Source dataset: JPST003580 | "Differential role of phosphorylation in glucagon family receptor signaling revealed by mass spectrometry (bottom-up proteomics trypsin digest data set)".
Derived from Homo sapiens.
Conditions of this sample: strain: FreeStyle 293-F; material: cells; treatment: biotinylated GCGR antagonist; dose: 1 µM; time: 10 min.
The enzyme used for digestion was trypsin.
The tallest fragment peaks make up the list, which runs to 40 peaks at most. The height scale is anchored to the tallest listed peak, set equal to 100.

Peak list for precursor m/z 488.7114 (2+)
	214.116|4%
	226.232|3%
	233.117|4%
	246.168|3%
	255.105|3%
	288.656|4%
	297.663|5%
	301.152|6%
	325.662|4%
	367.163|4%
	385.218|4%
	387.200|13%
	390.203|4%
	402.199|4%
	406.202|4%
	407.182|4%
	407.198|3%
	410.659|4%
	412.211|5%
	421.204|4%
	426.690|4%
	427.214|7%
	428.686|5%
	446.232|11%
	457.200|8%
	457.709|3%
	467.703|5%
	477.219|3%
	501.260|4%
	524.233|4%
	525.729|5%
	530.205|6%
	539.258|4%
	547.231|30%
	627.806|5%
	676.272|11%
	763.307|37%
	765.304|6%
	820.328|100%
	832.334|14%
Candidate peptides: {"[Carbamidomethyl]-VGSEC[Carbamidomethyl]PDR": 0.85}
Modifications: carbamidomethylation on the N-terminus and carbamidomethylation on C5 | Precursor error: +0.3 ppm | Bond coverage: 5 of 7 | Organism: Homo sapiens | Neutral mass: 975.408 Da | Order not fixed by the main ion series: P6-R8
Explained peaks: y3 +PDR (387.200), y4 +C[Carbamidomethyl] (547.231), y5 +E (676.272), y6 +S (763.307), y7 +G (820.328), b2 +[Carbamidomethyl]-VG (214.116), b3 +S (301.152), y4-17 (530.205)